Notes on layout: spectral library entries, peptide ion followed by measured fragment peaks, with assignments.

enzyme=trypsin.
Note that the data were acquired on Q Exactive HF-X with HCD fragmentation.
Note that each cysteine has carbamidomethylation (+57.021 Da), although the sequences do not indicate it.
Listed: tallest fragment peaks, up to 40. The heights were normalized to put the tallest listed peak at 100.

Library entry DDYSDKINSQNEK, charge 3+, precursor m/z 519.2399
110.073/11
120.083/26
129.104/35 y1-H2O
136.078/100 immonium Y
147.115/7 y1
159.079/4
185.058/44
203.069/32 a2
219.152/47
226.121/6
231.064/24 b2
232.143/13
244.132/7
247.148/28
251.105/10
283.148/6
301.133/8
314.150/43
331.166/5 int SDK
348.123/5
361.187/9
390.204/8 y3
395.683/48
444.255/5
469.218/36
480.767/12 y8(2+)
490.232/32
501.233/4 y4-NH3
538.279/13 y9(2+)
572.790/6 y10-H2O(2+)
573.292/11
581.796/48 y10(2+)
605.297/15 y5
627.293/45
654.817/6 y11-NH3(2+)
663.330/36 y11(2+)
719.340/29 y6
790.358/53
832.427/20 y7
937.434/8
Confidence in the match: secure, 99%

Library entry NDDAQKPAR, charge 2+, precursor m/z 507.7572
102.057/16
115.088/100
129.104/16
143.084/69
143.120/81
147.115/14
171.115/41
175.121/11 y1
187.074/9
200.106/30
202.085/9 a2
230.080/20 b2
285.197/18
294.184/15
300.159/10
300.952/10
343.213/53 y3
345.106/15 b3
393.222/15 y7(2+)
441.251/12
450.738/15 y8(2+)
459.245/17
471.310/17 y4
499.244/20 precursor-NH3(2+)
502.761/38
549.271/15
558.277/62
567.283/54
587.359/80
599.373/12 y5
623.828/9
643.332/13
652.337/81
670.411/13 y6
687.856/23
773.426/27
785.436/18 y7
860.459/16
917.481/33
1004.515/47
Confidence in the match: secure, 99%

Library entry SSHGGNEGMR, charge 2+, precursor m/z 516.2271
102.057/6 immonium E
110.073/28 immonium H
129.104/59
130.088/20
147.115/37
173.094/8
175.121/6 y1
183.079/6
195.091/5
200.142/5
201.090/7
240.138/5
275.211/8
276.113/9
294.124/6 b3-H2O
312.134/8 b3
346.250/6
363.187/5 y3
407.250/5
416.256/4
429.194/59 y8(2+)
445.322/6
451.775/11
472.712/6 y9(2+)
498.287/10
507.292/100
569.265/7
574.363/9
587.274/5
663.297/11 y6
668.334/6
686.346/5
702.459/9
720.319/52 y7
739.373/8
757.382/7
831.505/9
867.468/6
885.480/8
903.493/4
Confidence in the match: secure, 99%

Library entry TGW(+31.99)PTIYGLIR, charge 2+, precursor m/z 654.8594
103.615/4
120.083/13
129.104/3
131.083/8 a2
136.078/5 immonium Y
146.062/5
147.115/2
158.094/4 y1-NH3
159.079/24 b2
163.089/3
171.115/3 int GL
174.057/32
175.122/8 y1
176.105/24
177.106/2
181.099/3 int PT-H2O
191.084/15
199.110/5 int PT
201.126/3
202.053/10
215.143/2 int TI
219.080/2
221.131/6
235.110/2
249.126/3
276.101/3 int GW(+31.99)
288.207/6 y2
294.185/3
349.155/8 a3
359.136/3 b3-H2O
377.150/29 b3
458.315/12 y4
466.788/13 y8(2+)
557.241/2 b5-H2O
621.380/28 y5
734.466/13 y6
835.514/13 y7
914.560/5 y8-H2O
932.568/100 y8
1133.610/3 y9-NH3
Confidence in the match: probable, 90%